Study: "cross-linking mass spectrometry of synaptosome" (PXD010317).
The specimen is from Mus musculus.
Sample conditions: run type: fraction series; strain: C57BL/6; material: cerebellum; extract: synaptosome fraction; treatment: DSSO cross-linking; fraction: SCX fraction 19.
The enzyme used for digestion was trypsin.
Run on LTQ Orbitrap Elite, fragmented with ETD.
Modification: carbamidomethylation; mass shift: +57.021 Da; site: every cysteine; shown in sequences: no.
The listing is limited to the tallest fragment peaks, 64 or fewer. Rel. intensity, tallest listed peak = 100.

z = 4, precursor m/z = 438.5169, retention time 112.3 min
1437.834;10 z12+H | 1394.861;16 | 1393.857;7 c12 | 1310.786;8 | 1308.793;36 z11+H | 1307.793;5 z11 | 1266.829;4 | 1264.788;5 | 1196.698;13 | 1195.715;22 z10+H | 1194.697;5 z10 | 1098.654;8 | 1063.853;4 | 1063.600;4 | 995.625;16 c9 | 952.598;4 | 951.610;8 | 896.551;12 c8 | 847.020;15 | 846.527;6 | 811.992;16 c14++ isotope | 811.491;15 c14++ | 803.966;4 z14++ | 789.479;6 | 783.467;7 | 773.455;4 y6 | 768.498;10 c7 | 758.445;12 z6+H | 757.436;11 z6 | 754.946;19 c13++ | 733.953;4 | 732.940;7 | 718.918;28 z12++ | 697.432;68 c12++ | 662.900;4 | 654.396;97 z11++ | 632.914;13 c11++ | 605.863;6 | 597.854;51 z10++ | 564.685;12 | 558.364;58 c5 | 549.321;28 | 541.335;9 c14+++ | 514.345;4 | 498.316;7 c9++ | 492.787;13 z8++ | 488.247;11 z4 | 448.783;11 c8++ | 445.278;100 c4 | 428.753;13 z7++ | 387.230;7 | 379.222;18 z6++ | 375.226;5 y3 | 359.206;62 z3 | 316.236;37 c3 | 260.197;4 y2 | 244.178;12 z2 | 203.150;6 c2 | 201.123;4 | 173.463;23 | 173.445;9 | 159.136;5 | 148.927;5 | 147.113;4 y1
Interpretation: KGIELIPQVRIEDLK 0.99
Chemical formula: C79H139N21O23
Calculated mass: 1750.0353 Da
Share of listed intensity explained: 79%
Backbone bonds with an ion: 12 of 14
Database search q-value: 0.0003
Stretches of unproven order: I6-P7, R10-I11